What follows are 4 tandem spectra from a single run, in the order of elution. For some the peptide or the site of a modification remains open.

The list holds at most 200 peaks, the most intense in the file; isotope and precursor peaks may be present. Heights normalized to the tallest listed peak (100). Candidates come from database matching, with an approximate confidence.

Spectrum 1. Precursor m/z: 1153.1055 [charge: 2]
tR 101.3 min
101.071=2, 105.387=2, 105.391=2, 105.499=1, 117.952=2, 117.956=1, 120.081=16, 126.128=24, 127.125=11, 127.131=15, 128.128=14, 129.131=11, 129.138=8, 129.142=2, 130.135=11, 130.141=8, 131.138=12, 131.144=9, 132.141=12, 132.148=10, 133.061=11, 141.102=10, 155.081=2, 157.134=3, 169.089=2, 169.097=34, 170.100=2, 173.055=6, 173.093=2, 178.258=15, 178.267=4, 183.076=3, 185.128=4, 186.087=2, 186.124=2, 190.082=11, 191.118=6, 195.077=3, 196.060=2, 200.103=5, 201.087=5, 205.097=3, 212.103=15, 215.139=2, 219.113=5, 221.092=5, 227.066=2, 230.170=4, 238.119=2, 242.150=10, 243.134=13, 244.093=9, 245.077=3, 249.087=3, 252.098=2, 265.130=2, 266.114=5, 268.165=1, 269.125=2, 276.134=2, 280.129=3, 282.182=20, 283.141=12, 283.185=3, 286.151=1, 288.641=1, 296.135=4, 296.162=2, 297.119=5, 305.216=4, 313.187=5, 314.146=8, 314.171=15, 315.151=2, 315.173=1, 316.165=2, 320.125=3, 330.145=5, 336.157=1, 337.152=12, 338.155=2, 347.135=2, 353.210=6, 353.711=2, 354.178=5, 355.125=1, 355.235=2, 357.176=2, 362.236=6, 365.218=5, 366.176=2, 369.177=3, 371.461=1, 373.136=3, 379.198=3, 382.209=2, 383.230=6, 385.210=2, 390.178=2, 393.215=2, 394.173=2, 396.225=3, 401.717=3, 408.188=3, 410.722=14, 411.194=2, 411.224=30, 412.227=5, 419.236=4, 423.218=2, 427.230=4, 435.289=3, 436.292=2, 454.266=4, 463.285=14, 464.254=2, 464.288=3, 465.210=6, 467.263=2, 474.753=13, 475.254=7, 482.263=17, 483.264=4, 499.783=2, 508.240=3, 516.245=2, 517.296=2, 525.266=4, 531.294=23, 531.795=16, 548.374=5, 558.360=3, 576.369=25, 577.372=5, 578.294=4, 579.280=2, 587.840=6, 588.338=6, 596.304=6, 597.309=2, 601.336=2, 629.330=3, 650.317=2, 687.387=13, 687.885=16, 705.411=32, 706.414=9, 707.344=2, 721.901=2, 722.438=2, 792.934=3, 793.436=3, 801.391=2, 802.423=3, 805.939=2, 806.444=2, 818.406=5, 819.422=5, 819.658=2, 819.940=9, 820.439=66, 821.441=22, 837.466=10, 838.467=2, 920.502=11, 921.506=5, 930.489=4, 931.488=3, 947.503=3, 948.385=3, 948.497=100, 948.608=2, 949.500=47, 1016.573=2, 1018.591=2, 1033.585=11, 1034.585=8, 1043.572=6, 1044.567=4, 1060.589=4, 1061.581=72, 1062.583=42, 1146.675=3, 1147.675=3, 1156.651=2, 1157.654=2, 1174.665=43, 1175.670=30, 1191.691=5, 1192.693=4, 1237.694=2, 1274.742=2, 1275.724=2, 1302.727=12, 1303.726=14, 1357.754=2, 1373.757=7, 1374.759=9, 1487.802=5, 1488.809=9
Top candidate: (tmtpro)-GTLEDQIIQANPALEAFGN
Assignment confidence: 0.99
Assigned peaks:
mz,ion
948.497,b(6)
1061.581,b(7)
820.439,b(5)
949.500,b(6) isotope
1174.665,b(8)
1062.583,b(7) isotope
169.097,int PA
705.411,b(4)
411.224,int PALE
1175.670,b(8) isotope
576.369,b(3)
126.128,reporter ion
821.441,b(5) isotope
282.182,int PAL
482.263,int PALEA
120.081,F immonium
127.131,reporter ion
212.103,int NP
314.171,int ALE
1303.726,b(9) isotope
463.285,b(2)
128.128,reporter ion
243.134,int LE
337.152,y(3)
283.141,int ANP
131.138,reporter ion
1302.727,b(9)
132.141,reporter ion
1033.585,a(7)
190.082,y(2)
130.135,reporter ion
127.125,reporter ion
129.131,reporter ion
920.502,a(6)
141.102,int PA-CO
132.148,reporter ion
242.150,int QI
1374.759,b(10) isotope
244.093,int DQ
131.144,reporter ion
706.414,b(4) isotope
129.138,reporter ion
1034.585,a(7) isotope
130.141,reporter ion
314.146,int QAN
1373.757,b(10)
191.118,int AF-CO
173.055,y(2)-NH3
1043.572,b(7)-H2O
362.236,b(1)
313.187,int IQA
818.406,y(8)
201.087,int EA
219.113,int AF
354.178,int ANPA
1487.802,b(11)
200.103,int QA
921.506,a(6) isotope
412.227,int PALE isotope
548.374,a(3)
577.372,b(3) isotope
427.230,int IQAN
483.264,int PALEA isotope
185.128,int AL
1044.567,b(7)-H2O isotope
930.489,b(6)-H2O
305.216,whole tag
435.289,a(2)
245.077,int ED
183.076,int EA-H2O
320.125,y(3)-NH3
396.225,int NPAL
802.423,b(5)-H2O
157.134,int AL-CO
373.136,int EDQ
931.488,b(6)-H2O isotope
283.185,int PAL isotope
464.288,b(2) isotope
558.360,b(3)-H2O
408.188,y(4)
1146.675,a(8)
1147.675,a(8) isotope
629.330,int PALEAF
205.097,int FG
650.317,y(6)
276.134,int AFG
385.210,int ALEA
101.071,Q immonium
1157.654,b(8)-H2O isotope
215.139,int TL
355.235,int QII
338.155,y(3) isotope
1156.651,b(8)-H2O
357.176,int DQI
390.178,y(4)-H2O
436.292,a(2) isotope
227.066,int ED-H2O
315.151,int QAN isotope
170.100,int PA isotope
296.162,int ALE-H2O
186.087,int AN
129.142,reporter ion
173.093,int EA-CO
315.173,int ALE isotope
355.125,int EDQ-H2O

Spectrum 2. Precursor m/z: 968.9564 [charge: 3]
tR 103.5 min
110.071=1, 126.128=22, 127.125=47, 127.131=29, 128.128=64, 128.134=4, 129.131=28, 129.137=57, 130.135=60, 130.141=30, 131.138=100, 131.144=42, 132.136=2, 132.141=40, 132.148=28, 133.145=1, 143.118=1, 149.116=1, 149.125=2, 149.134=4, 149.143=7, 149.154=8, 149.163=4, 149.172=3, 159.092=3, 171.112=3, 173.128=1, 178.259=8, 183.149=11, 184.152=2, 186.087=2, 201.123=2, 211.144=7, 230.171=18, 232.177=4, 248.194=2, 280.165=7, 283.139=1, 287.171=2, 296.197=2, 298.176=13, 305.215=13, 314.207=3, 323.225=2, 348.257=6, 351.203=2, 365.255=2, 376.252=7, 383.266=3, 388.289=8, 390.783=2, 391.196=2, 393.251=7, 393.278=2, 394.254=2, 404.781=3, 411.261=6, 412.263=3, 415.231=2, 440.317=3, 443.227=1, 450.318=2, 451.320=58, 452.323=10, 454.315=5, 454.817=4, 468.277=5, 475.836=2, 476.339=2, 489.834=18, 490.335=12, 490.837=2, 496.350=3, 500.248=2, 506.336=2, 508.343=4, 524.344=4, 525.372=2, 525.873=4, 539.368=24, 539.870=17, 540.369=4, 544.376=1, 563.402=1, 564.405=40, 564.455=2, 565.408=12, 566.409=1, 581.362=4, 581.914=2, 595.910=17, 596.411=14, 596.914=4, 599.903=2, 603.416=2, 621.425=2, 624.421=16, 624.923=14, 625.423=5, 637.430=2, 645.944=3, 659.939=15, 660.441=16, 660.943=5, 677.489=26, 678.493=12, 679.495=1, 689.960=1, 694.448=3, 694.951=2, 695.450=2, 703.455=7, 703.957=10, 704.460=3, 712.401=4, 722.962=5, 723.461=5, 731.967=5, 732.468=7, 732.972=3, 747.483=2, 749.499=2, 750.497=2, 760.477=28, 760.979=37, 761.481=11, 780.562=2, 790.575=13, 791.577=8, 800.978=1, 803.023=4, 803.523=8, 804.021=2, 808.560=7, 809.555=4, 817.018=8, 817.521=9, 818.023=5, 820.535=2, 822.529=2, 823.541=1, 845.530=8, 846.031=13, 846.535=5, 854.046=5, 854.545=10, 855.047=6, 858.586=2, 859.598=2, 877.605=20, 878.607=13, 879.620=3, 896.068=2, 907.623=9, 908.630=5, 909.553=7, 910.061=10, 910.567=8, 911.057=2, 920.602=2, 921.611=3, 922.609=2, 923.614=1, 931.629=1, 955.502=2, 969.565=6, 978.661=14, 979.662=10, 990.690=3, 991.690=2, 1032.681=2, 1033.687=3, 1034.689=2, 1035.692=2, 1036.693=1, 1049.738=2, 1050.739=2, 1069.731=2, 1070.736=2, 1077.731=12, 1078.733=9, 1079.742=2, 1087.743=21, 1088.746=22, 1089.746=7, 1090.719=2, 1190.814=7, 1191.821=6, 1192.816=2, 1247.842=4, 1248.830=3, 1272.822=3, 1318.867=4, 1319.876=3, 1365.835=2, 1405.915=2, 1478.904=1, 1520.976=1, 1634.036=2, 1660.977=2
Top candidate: (tmtpro)-AK(tmtpro)VAVLGASGGIGQPLSLLLK(tmtpro)
Assignment confidence: 0.99
Assigned peaks:
mz,ion
131.138,reporter ion
128.128,reporter ion
130.135,reporter ion
451.320,y(1)
129.137,reporter ion
127.125,reporter ion
131.144,reporter ion
564.405,y(2)
132.141,reporter ion
760.979,b(11)++ isotope
130.141,reporter ion
127.131,reporter ion
132.148,reporter ion
129.131,reporter ion
760.477,b(11)++
677.489,y(3)
539.368,b(5)++
126.128,reporter ion
1088.746,y(7) isotope
1087.743,y(7)
877.605,y(5)
489.834,b(4)++
539.870,b(5)++ isotope
595.910,b(6)++
624.421,b(7)++
660.441,b(8)++ isotope
659.939,b(8)++
624.923,b(7)++ isotope
596.411,b(6)++ isotope
978.661,b(4)
298.176,int PLS
846.031,b(13)++ isotope
790.575,y(4)
878.607,y(5) isotope
305.215,whole tag
1077.731,b(5)
490.335,b(4)++ isotope
565.408,y(2) isotope
678.493,y(3) isotope
761.481,b(11)++ 2nd isotope
183.149,int PL-CO
452.323,y(1) isotope
703.957,b(9)++ isotope
979.662,b(4) isotope
910.061,b(14)++ isotope
1078.733,b(5) isotope
907.623,b(3)
817.521,b(12)++ isotope
845.530,b(13)++
791.577,y(4) isotope
817.018,b(12)++
910.567,b(14)++ 2nd isotope
280.165,int PLS-H2O
732.468,b(10)++ isotope
909.553,b(14)++
211.144,int PL
703.455,b(9)++
376.252,b(1)
1190.814,b(6)
1089.746,y(7) 2nd isotope
808.560,b(2)
348.257,a(1)
411.261,int PLSL
1191.821,b(6) isotope
722.962,b(10)-H2O++
908.630,b(3) isotope
846.535,b(13)++ 2nd isotope
818.023,b(12)++ 2nd isotope
731.967,b(10)++
625.423,b(7)++ 2nd isotope
723.461,b(10)-H2O++ isotope
660.943,b(8)++ 2nd isotope
454.315,b(3)++
540.369,b(5)++ 2nd isotope
524.344,int PLSLL
596.914,b(6)++ 2nd isotope
1318.867,b(8)
454.817,b(3)++ isotope
128.134,reporter ion
1247.842,b(7)
990.690,y(6)
412.263,int PLSL isotope
383.266,int VAVL
704.460,b(9)++ 2nd isotope
694.448,b(9)-H2O++
171.112,int VA
1319.876,b(8) isotope
1272.822,y(9)
404.781,b(2)++
314.207,int LSL
732.972,b(10)++ 2nd isotope
490.837,b(4)++ 2nd isotope
296.197,int LSL-H2O
1192.816,b(6) 2nd isotope
132.136,reporter ion
201.123,int LS
184.152,int PL-CO isotope
186.087,int GQ
637.430,int PLSLLL
603.416,int K(tmtpro)VA
1049.738,a(5)
1050.739,a(5) isotope
991.690,y(6) isotope
1069.731,y(7)-H2O
780.562,a(2)
1079.742,b(5) 2nd isotope
1070.736,y(7)-H2O isotope
695.450,b(9)-H2O++ 2nd isotope
1405.915,b(9)
694.951,b(9)-H2O++ isotope
283.139,int GQP
544.376,y(7)++
173.128,int LS-CO
143.118,int VA-CO
679.495,y(3) 2nd isotope
133.145,reporter ion
566.409,y(2) 2nd isotope

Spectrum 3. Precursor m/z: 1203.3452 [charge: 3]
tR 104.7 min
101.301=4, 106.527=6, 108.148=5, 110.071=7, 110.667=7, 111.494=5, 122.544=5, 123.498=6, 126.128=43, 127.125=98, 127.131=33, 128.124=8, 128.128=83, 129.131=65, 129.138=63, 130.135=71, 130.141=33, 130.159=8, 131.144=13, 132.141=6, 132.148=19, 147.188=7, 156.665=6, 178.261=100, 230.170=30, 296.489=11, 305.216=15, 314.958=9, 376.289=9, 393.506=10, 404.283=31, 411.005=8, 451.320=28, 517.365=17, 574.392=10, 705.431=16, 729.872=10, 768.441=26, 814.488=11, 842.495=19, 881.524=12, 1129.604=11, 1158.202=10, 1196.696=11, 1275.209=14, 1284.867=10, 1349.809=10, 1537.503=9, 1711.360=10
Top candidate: (tmtpro)-VIGMHYFSPVDK(tmtpro)M(ox)QLLEIITTDK(tmtpro) picked at isotope +1
Assignment confidence: 0.65
Runners-up: (tmtpro)-VIGMHYFSP(ox)VDK(tmtpro)MQLLEIITTDK(tmtpro) picked at isotope +1 [0.20]
Assigned peaks (best match):
mz,ion
127.125,reporter ion
128.128,reporter ion
130.135,reporter ion
129.131,reporter ion
129.138,reporter ion
126.128,reporter ion
130.141,reporter ion
127.131,reporter ion
404.283,b(1)
451.320,y(1)
768.441,y(4)
842.495,b(5)
132.148,reporter ion
517.365,b(2)
705.431,b(4)
305.216,whole tag
131.144,reporter ion
881.524,y(5)
1129.604,b(14)++
814.488,a(5)
574.392,b(3)
1349.809,y(9)
376.289,a(1)
128.124,reporter ion
110.071,H immonium
132.141,reporter ion

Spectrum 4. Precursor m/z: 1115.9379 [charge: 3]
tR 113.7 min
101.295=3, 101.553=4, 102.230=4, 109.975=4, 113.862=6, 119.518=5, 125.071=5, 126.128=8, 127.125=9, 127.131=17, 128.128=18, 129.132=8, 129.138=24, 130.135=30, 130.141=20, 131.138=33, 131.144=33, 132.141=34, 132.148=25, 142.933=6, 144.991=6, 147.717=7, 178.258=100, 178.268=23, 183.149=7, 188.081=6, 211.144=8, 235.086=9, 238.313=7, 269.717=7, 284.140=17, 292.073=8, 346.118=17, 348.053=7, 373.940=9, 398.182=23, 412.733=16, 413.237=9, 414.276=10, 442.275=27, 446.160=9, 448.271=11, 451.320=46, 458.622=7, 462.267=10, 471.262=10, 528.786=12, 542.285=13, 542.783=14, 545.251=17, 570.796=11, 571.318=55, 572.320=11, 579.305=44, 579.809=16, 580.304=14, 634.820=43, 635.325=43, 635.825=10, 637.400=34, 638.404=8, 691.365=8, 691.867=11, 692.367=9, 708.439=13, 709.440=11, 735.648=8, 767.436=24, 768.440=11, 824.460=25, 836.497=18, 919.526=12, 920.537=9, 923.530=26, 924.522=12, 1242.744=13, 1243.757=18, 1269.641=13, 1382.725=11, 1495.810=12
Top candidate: (tmtpro)-HEPVGVC(cam)GQ(deam)IIPWNFPLLM(ox)QAWK(tmtpro)
Assignment confidence: 0.40
Runners-up: (tmtpro)-HEPVGVC(cam)GQIIPWNFPLLM(ox)QAWK(tmtpro) picked at isotope +1 [0.35]; (tmtpro)-HEPVGVC(cam)GQ(deam)IIPW(ox)NFPLLMQAWK(tmtpro) [0.10]
Assigned peaks (best match):
mz,ion
571.318,b(2)
451.320,y(1)
635.325,b(9)++
637.400,y(2)
132.141,reporter ion
131.138,reporter ion
131.144,reporter ion
130.135,reporter ion
442.275,b(1)
923.530,b(6)
824.460,b(5)
132.148,reporter ion
129.138,reporter ion
767.436,b(4)
398.182,int PWN
130.141,reporter ion
836.497,y(4)
128.128,reporter ion
284.140,int PW
545.251,int PWNF
127.131,reporter ion
412.733,b(5)++
542.783,b(7)++ isotope
1269.641,b(9)
708.439,y(3)
542.285,b(7)++
1495.810,b(11)
572.320,b(2) isotope
709.440,y(3) isotope
691.867,b(10)++
768.440,b(4) isotope
1382.725,b(10)
570.796,b(8)++
414.276,a(1)
462.267,b(6)++
635.825,b(9)++ isotope
471.262,int PLLM(ox)
413.237,b(5)++ isotope
692.367,b(10)++ isotope
127.125,reporter ion
129.132,reporter ion
211.144,int IP
126.128,reporter ion
638.404,y(2) isotope
183.149,int IP-CO

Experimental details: The origin of the sample is Mus musculus. Conditions of this sample: material: heart. Peptides were generated by digestion with trypsin. Tandem mass spectra were obtained on Orbitrap Fusion Lumos by means of HCD fragmentation.